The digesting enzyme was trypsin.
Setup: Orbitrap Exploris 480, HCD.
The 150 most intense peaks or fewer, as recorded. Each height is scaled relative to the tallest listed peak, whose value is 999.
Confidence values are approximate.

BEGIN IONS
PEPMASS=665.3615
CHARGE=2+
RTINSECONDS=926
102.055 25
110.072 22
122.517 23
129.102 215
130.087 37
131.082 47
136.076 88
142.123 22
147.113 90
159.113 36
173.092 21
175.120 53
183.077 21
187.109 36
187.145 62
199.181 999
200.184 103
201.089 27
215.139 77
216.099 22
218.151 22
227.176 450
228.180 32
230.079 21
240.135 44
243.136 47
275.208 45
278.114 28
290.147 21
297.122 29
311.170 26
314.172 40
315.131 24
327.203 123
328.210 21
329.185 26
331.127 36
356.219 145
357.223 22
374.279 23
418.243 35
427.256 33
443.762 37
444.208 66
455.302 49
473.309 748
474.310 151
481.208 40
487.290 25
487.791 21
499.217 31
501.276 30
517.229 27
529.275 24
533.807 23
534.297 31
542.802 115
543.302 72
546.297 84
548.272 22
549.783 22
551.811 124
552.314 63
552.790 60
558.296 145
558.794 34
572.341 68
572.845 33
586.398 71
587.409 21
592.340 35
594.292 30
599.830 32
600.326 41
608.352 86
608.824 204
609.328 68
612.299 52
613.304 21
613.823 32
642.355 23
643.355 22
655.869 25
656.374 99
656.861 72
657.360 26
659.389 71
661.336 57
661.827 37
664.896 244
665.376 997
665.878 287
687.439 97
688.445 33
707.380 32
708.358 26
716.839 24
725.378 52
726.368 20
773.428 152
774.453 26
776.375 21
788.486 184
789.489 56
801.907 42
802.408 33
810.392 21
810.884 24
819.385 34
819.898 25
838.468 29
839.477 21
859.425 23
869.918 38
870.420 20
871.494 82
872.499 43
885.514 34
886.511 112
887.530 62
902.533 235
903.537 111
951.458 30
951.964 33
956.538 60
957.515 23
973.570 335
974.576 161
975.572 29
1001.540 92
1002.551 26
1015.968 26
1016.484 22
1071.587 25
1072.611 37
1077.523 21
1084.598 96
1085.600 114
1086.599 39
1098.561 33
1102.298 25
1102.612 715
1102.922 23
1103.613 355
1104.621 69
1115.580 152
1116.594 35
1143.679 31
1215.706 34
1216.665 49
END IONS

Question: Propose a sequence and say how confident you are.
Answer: LTNDLNIQKDR 99%

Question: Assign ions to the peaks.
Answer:
175.120 → y1
290.147 → y2
418.243 → y3
546.297 → y4
659.389 → y5
773.428 → y6
886.511 → y7
443.762 → y7 2+
1001.540 → y8
501.276 → y8 2+
1115.580 → y9
558.296 → y9 2+
608.824 → y10 2+
215.139 → b2
329.185 → b3
444.208 → b4
529.275 → y4-NH3
642.355 → y5-NH3
1098.561 → y9-NH3
549.783 → y9-NH3 2+
311.170 → b3-H2O
187.145 → a2
656.861 → prec-NH3 2+
558.794 → y9 2+ M+1
609.328 → y10 2+ M+1
657.360 → prec-NH3 2+ M+1
1002.551 → y8 M+1
Likely interfering peptide: LIEANTTIPTKK/2 at m/z 664.89, with y1 147.113, b2 227.176, y2 275.208, b3 356.219, b4 427.256, y4 473.309, y5 586.398, y6 687.439, y7 788.486, y8 902.533, y9 973.570, y10 1102.612, y11 1215.706